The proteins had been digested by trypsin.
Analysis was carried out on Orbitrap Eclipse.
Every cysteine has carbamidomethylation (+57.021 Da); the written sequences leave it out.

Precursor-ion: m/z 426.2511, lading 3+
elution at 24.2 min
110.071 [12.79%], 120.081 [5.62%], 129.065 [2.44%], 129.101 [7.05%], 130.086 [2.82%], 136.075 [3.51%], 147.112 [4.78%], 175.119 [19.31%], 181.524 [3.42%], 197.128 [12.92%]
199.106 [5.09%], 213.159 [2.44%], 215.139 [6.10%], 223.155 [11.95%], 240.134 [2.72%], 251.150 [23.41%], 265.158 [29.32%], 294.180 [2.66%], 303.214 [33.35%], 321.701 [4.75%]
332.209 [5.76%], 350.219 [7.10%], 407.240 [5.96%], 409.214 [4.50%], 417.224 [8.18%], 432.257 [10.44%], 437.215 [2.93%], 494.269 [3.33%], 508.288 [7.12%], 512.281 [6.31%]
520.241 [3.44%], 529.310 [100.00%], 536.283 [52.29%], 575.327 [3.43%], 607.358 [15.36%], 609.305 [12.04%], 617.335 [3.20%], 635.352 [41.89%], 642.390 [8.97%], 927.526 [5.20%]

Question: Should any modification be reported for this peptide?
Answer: No.

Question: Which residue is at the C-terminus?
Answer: That is arginine (R).

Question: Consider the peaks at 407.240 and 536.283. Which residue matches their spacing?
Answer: Observed difference: 129.043. Matching residue: glutamate (E). Residue mass: 129.043.

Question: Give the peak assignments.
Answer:
mz,ion
175.119,y(1) +R
303.214,y(2) +K
432.257,y(3) +E
529.310,y(4) +P
265.158,y(4) 2+
642.390,y(5) +L
321.701,y(5) 2+
927.526,y(8) +GEV
251.150,b(2) +HL
350.219,b(3) +V
407.240,b(4) +G
536.283,b(5) +E
635.352,b(6) +V
512.281,y(4)-NH3
332.209,b(3)-H2O
617.335,b(6)-H2O
223.155,a(2)
508.288,a(5)
607.358,a(6)
213.159,int LV
110.071,immonium H

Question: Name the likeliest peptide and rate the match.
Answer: HLVGEVLPEKR
Match probability: 0.99